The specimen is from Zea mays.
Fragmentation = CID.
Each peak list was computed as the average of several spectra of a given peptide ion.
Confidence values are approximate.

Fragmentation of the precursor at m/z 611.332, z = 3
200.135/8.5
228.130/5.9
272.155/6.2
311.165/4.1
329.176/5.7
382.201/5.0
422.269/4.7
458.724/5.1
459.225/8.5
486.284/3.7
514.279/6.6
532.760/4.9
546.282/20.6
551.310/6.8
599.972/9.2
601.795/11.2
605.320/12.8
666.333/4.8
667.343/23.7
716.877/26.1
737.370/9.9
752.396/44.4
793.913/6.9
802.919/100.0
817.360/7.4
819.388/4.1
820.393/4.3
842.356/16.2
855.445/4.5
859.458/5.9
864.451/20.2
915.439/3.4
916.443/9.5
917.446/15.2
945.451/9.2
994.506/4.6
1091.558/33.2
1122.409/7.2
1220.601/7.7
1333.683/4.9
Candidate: NLTAVLEPEKADEFKK
Confidence in the match: firm, 99%
Molecular formula: C82H134N20O27
Calculated mass: 1830.9727 Da
Intensity explained: 72%
Protein: Translationally-controlled tumor protein homolog (TCTP, Q8H6A5)
Position in protein: 96-111
Peak assignments: 422.269 y3+, 551.310 y4+, 666.333 y5+, 737.370 y6+, 994.506 y8+, 1091.558 y9+, 546.282 y9++, 1220.601 y10+, 1333.683 y11+, 667.343 y11++, 716.877 y12++, 752.396 y13++, 802.919 y14++, 859.458 y15++, 228.130 b2+, 329.176 b3+, 601.795 y10-H2O++, 793.913 y14-H2O++, 311.165 b3-H2O+, 382.201 b4-H2O+, 200.135 a2+, 605.320 parent-H2O+++, 272.155 TAV internal